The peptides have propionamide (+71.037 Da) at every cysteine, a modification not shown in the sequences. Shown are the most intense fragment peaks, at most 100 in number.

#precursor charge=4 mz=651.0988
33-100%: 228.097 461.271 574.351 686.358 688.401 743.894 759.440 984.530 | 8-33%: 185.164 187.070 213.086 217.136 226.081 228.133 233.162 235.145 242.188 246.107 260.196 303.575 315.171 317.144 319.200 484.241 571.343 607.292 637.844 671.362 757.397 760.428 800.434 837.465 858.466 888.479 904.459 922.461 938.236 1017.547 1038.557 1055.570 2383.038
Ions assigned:
y2 260.196
y4 461.271
y5 574.351
y6 688.401
y7 759.440
y8 888.479
b2 242.188
b5 571.343
b6 686.358
b7 757.397
b8 904.459
b9 1017.547
b11++ 637.844
b13++ 743.894
b14++ 800.434
y6-NH3 671.362
y9-H2O 984.530
int DA 187.070
int PD 213.086
int LN 228.133
Sequence: KISELDAFLKEPDLNEANLSNLK
Match probability: 0.99
Modifications: none | Chemical formula: C115H189N29O39 | Calculated monoisotopic mass: 2600.3697 Da | Backbone bonds with an ion: 15 of 22 | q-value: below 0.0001 | Residues the ladder does not order: K1-I2, S3-L5, K10-E11, P12-D13, S20-N21, L22-K23

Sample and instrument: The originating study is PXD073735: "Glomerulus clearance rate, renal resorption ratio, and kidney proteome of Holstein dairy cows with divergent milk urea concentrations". This sample is of Bos taurus origin. Peptides were generated by digestion with trypsin. The spectra were recorded on Q Exactive HF.